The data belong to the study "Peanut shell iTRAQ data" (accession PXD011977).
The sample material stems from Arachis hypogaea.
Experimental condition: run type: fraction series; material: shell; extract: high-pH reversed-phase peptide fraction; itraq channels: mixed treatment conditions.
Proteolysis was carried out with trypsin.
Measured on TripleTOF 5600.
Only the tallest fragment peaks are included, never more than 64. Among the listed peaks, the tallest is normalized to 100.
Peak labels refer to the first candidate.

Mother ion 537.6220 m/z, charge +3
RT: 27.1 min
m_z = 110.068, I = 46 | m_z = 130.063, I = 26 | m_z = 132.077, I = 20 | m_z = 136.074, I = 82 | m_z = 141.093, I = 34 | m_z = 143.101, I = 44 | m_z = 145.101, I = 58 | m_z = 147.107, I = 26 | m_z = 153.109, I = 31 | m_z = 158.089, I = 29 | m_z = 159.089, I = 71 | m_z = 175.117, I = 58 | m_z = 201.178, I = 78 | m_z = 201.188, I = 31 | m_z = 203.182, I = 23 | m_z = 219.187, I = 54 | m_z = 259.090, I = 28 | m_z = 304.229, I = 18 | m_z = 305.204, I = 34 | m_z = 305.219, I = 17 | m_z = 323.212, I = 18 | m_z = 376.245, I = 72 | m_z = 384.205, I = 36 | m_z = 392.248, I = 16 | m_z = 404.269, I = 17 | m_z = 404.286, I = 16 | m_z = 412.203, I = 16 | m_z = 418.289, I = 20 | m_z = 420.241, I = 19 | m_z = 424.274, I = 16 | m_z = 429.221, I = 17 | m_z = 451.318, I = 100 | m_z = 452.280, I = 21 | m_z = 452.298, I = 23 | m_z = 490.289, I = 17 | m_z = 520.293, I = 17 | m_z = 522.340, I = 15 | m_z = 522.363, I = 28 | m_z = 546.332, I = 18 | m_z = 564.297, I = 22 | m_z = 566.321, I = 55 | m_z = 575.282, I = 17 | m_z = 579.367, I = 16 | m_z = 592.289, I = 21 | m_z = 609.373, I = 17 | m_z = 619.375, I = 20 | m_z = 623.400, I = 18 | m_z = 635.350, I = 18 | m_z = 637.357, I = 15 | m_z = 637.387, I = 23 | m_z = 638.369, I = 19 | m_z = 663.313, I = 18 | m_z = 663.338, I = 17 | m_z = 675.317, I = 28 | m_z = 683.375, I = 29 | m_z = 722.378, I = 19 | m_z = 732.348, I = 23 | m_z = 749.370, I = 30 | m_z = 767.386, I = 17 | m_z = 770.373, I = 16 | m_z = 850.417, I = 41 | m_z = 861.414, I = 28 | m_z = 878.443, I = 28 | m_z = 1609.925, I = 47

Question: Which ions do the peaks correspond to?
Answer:
* 110.068 = imm. H
* 136.074 = imm. Y
* 158.089 = y1-NH3
* 159.089 = imm. W
* 175.117 = y1
* 452.280 = b1
* 566.321 = b2
* 609.373 = a3
* 637.357 = b3
* 675.317 = y5

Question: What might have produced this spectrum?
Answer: {"[+304.2054]-FNALWEAHYR": "98%"}

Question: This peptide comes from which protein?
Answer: Sucrose-phosphatase (Ahy_A02g005746, A0A445E7P4), residues 34 to 43.

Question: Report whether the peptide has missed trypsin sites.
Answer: No, none.

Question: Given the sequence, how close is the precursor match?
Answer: The error is +8.3 ppm relative to the theoretical m/z of 537.6175.

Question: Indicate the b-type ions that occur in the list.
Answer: b1, b2 and b3.